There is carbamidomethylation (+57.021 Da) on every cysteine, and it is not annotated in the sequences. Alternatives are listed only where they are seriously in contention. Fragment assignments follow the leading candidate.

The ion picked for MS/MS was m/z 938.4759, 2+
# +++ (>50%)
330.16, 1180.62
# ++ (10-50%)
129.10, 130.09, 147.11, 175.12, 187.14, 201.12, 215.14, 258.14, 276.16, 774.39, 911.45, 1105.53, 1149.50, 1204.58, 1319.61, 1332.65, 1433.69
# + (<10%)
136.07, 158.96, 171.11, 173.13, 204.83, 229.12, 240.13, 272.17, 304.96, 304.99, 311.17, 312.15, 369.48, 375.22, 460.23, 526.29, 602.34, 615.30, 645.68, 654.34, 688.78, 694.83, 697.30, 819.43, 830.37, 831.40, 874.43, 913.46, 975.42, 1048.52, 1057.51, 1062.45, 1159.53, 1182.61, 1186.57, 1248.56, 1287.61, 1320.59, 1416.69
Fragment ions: 147.11 y1+, 276.16 y2+, 375.22 y3+, 602.34 y5+, 774.39 y7+, 911.45 y8+, 1048.52 y9+, 1105.53 y10+, 1204.58 y11+, 1332.65 y13+, 1433.69 y14+, 831.40 y16++, 215.14 b2+, 330.16 b3+, 694.83 b14++, 129.10 y1-H2O+, 130.09 y1-NH3+, 258.14 y2-H2O+, 1186.57 y11-H2O+, 1416.69 y14-NH3+, 312.15 b3-H2O+, 526.29 b5-H2O+, 654.34 b7-H2O+, 187.14 a2+, 171.11 internal AV, 201.12 internal LD-CO, 229.12 internal LD
Best hit: TLDLTGAVGHHGDNLVEK [near certain, 99%]
Precursor error: -6.1 ppm | Share of listed intensity explained: 60% | Bond coverage: 14 of 17 | Protein: Sec1 family domain-containing protein 2 (Scfd2, Q8BTY8) | Organism: Mus musculus | Residues whose order the peaks leave open: T1-L2, G6-A7, G12-D13

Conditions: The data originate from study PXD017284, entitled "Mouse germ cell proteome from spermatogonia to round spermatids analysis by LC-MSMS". This sample is of Mus musculus origin. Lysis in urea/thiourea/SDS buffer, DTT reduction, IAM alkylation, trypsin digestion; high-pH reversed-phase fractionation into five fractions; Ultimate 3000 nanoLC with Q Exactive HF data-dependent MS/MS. Recorded for this sample: material: male germ cells; fraction: fraction 1. Proteolysis was carried out with trypsin. The mass spectrometer used was Q Exactive HF, with HCD as the fragmentation method.